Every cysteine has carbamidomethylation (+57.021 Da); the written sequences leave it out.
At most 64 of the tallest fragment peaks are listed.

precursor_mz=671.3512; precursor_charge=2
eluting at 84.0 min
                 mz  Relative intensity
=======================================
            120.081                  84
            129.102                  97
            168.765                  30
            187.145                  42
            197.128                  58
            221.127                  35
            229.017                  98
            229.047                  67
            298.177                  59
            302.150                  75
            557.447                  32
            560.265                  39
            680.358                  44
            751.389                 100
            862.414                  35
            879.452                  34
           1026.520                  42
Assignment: LTTFQALQHPW (confidence 99%)
Formula: C64H92N16O16 | Share of listed intensity explained: 59% | Bond coverage: 5 of 10 | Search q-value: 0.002 | From protein: Calcium/calmodulin-dependent protein kinase type IV (CAMK4, Q16566) | Protein's organism: Homo sapiens | Termini: one end was not made by the enzyme | Residues the ladder does not order: L1-T3, L7-H9, P10-W11
Fragment ions: 120.081 [imm(F)], 187.145 [a2], 197.128 [b2-H2O], 298.177 [b3-H2O], 302.150 [y2], 680.358 [y5], 751.389 [y6], 862.414 [y7-NH3], 879.452 [y7], 1026.520 [y8]

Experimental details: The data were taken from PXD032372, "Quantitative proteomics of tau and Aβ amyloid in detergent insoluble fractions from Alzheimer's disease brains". The origin of the sample is Homo sapiens. Protease: trypsin. MS/MS on Orbitrap Eclipse, fragmentation by HCD.